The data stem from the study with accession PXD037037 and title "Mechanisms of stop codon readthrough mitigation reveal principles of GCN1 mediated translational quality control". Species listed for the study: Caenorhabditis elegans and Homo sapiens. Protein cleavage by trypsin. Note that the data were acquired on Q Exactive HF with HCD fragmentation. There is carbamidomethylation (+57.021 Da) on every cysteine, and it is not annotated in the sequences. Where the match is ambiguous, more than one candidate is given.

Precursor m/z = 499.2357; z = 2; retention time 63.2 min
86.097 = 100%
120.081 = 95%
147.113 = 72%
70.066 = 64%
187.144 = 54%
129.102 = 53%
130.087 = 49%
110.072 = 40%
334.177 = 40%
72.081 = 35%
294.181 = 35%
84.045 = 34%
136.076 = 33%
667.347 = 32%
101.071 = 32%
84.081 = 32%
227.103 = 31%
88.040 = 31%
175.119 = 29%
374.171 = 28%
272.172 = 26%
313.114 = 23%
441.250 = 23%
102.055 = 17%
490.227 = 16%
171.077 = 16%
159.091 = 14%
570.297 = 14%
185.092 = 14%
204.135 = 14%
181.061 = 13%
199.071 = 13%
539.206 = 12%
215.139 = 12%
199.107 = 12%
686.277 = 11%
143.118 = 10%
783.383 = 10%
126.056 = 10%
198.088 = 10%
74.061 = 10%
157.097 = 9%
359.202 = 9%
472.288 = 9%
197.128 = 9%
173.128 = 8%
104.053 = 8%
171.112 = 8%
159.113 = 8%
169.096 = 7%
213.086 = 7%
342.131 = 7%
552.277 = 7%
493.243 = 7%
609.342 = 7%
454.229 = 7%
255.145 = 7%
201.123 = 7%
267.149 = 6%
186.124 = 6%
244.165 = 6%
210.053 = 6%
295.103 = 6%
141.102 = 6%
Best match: QSDPEFFK (confidence 0.99)
PTMs: none; Molecular formula: C46H64N10O15; Calculated monoisotopic mass: 996.4553 Da; Precursor mass error: +1.6 ppm; Intensity explained: 54%; Bond coverage: 5 of 7; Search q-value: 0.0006; Source protein: Nucleolar complex protein 2 homolog (pro-2, O17580); Residues: 77-84; Measured neutral mass: 996.457 Da
Assigned peaks: 147.113 y1, 294.181 y2, 441.250 y3, 570.297 y4, 667.347 y5, 334.177 y5++, 129.102 y1-H2O, 130.087 y1-NH3, 552.277 y4-H2O, 198.088 b2-H2O, 199.071 b2-NH3, 313.114 b3-H2O, 539.206 b5-H2O, 686.277 b6-H2O, 101.071 a1, 490.227 precursor-H2O++, 342.131 int. DPE, 374.171 int. PEF, 70.066 P immonium, 84.045 E-H2O immonium, 84.081 K-NH3 immonium, 88.040 D immonium, 102.055 E immonium, 120.081 F immonium